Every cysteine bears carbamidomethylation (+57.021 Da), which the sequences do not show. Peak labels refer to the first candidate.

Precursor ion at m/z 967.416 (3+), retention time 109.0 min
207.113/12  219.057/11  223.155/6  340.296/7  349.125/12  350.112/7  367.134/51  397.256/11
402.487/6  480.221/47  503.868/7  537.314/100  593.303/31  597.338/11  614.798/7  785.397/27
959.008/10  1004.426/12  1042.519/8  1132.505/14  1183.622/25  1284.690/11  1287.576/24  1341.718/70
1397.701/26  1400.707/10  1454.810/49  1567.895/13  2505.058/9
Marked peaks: 397.256 y3, 597.338 y5, 785.397 y7, 1042.519 y9, 1287.576 y11, 1132.505 y21++
Putative peptide: ASFSEDGSLMDGGMDLNMEQGMAEHLK
Assignment confidence: 0.60
Also possible: another sequence or form [0.40]
Neutral mass: 2899.226 Da
Probable second peptide in the scan: DNHLLGTFDLTGIPPAPR/2 at m/z 967.52, with 367.134 b3, 480.221 b4, 537.314 y5, 593.303 b5, 1284.690 y12, 1341.718 y13, 1397.701 b13, 1454.810 y14, 1567.895 y15

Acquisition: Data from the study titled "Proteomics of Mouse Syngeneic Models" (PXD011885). The analysed material came from Mus musculus. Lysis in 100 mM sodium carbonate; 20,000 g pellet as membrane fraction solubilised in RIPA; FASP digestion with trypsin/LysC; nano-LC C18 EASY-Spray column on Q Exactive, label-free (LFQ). Conditions of this sample: strain: 4T1; tumor type: breast cancer; extract: membrane-enriched fraction. The proteins were cleaved with trypsin. Measured on Q Exactive (HCD).